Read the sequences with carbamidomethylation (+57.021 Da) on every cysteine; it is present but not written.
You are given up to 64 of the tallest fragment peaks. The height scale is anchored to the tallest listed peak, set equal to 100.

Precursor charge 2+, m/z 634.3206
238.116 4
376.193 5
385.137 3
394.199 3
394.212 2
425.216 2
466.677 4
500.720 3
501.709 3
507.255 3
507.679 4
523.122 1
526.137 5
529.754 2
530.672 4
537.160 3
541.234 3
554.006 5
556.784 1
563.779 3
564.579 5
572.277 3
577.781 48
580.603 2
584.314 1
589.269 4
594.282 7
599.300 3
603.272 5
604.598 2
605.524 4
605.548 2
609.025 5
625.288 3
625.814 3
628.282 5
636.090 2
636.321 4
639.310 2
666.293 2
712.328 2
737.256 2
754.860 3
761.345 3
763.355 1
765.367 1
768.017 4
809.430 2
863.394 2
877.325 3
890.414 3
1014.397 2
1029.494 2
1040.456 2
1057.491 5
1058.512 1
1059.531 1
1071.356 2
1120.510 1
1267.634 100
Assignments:
376.193,y4
761.345,y7
1057.491,y10
577.781,y11 2+
1040.456,y10-NH3
625.814,p-NH3 2+
1267.634,p
394.212,internal PPAQ
425.216,internal PAQQ
Call: IPPAQQQESGGR, 90%
Modified residues: none
Elemental formula: C52H86N18O19
Share of listed intensity explained: 53%
Cleavages seen: 4 of 11
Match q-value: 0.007
Neutral mass: 1266.627 Da

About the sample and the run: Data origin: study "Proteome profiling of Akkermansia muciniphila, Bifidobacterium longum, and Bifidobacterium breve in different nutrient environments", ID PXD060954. The sample analysed here came from Akkermansia muciniphila ATCC BAA-835. Experimental condition: strain: ATCC BAA-835; treatment: monoculture; medium: BHI base medium; material: cell pellet; time: 24 h. Proteins were digested with trypsin. Instrument = timsTOF Pro.